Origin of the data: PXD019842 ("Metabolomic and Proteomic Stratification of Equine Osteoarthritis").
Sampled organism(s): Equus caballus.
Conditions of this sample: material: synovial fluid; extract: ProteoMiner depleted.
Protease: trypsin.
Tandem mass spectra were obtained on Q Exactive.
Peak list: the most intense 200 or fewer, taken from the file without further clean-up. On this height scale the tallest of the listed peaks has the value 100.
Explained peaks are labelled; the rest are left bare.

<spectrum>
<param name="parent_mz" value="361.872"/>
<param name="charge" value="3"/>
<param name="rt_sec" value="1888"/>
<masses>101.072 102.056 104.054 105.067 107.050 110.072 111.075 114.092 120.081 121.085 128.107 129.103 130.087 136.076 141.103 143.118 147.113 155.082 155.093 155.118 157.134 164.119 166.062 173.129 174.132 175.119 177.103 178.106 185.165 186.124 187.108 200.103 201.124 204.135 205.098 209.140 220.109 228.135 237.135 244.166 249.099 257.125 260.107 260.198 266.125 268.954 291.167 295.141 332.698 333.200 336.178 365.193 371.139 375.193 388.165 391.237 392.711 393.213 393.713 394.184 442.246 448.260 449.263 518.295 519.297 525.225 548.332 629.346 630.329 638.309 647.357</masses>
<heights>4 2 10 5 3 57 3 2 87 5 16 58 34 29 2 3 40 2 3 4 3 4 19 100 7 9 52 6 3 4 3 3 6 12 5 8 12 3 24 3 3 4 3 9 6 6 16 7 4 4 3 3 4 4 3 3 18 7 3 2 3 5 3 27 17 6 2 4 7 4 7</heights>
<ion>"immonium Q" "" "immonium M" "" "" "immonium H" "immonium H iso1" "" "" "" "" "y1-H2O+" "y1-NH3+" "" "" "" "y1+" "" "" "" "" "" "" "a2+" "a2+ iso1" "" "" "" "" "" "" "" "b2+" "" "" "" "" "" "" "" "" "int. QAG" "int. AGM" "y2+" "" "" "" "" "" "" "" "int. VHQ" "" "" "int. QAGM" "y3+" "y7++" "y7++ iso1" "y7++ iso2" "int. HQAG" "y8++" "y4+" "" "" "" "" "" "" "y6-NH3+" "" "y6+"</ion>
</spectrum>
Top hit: SIVHQAGMLK
Confidence: 99%
Theoretical neutral mass: 1082.5906 Da
Explained intensity: 46%
Observed mass: 1082.594 Da